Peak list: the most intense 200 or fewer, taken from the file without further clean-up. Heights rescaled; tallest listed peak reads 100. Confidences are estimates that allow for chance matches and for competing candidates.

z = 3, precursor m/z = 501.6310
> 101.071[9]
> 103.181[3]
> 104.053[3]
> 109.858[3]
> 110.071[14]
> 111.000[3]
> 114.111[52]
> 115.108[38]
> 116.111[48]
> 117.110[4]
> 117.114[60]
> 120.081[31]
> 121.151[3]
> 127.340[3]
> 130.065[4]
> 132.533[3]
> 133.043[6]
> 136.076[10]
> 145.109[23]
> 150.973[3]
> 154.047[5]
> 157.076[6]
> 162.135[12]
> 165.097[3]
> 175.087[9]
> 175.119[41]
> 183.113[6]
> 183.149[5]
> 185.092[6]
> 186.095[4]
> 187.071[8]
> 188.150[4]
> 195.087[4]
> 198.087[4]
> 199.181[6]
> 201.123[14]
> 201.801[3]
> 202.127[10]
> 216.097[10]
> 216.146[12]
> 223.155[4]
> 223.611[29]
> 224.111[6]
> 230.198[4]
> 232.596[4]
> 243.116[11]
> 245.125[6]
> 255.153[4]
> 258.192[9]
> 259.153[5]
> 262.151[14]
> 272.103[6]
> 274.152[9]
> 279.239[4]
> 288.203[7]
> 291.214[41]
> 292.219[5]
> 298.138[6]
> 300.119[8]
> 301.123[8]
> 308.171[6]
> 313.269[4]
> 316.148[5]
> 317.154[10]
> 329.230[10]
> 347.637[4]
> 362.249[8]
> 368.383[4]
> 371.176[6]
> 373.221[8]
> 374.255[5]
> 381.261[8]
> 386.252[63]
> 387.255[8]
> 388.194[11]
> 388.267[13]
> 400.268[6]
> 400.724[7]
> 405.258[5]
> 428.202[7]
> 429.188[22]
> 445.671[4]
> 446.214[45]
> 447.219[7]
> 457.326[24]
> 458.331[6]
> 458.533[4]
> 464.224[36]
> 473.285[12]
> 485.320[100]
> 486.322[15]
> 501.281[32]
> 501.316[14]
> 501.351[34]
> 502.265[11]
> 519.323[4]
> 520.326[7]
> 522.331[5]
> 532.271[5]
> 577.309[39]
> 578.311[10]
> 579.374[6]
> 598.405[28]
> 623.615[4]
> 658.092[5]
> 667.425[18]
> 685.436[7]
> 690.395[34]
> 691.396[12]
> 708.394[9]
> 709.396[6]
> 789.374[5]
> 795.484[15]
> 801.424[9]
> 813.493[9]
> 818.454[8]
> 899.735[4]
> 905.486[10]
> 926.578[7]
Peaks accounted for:
m/z 101.071: immonium Q
m/z 114.111: reporter
m/z 115.108: reporter
m/z 116.111: reporter
m/z 117.110: reporter
m/z 117.114: reporter
m/z 145.109: whole tag
m/z 175.119: y1
m/z 183.113: internal LS-H2O
m/z 188.150: a1
m/z 198.087: internal SQ-H2O
m/z 201.123: internal LS
m/z 216.097: internal SQ
m/z 216.146: b1
m/z 223.611: y3-H2O^2
m/z 224.111: y3-H2O^2 M+1
m/z 245.125: y2-NH3
m/z 262.151: y2
m/z 329.230: b2
m/z 386.252: b3
m/z 387.255: b3 M+1
m/z 400.724: y6-H2O^2
m/z 446.214: y3-H2O
m/z 447.219: y3-H2O M+1
m/z 457.326: a4
m/z 458.331: a4 M+1
m/z 464.224: y3
m/z 485.320: b4
m/z 486.322: b4 M+1
m/z 577.309: y4
m/z 578.311: y4 M+1
m/z 598.405: b5
m/z 667.425: b6-H2O
m/z 685.436: b6
m/z 690.395: y5
m/z 691.396: y5 M+1
m/z 795.484: b7-H2O
m/z 801.424: y6-NH3
m/z 813.493: b7
m/z 818.454: y6
m/z 905.486: y7
m/z 926.578: b8
First choice: (itraq4)-ALGVLSQLIW(ox)SR
ID confidence: 90%
Monoisotopic mass: 1501.8738 Da
Precursor error: -1.8 ppm
Explained intensity: 60%
Bonds covered: 11 of 11
From protein: Citrate synthase (Csl, Q80X68)
Residues: 429-440
Protein's organism: Mus musculus
Neutral mass: 1501.871 Da
Order not shown by the fragments: none

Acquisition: Sample species: Mus musculus. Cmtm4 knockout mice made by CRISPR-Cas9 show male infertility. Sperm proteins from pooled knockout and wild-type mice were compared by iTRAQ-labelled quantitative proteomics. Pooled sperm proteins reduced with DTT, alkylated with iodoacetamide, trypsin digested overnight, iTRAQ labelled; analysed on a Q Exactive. Conditions of this sample: material: sperm; itraq mix: Cmtm4 knockout and wild type. Peptides were generated by digestion with trypsin. Instrument = Q Exactive.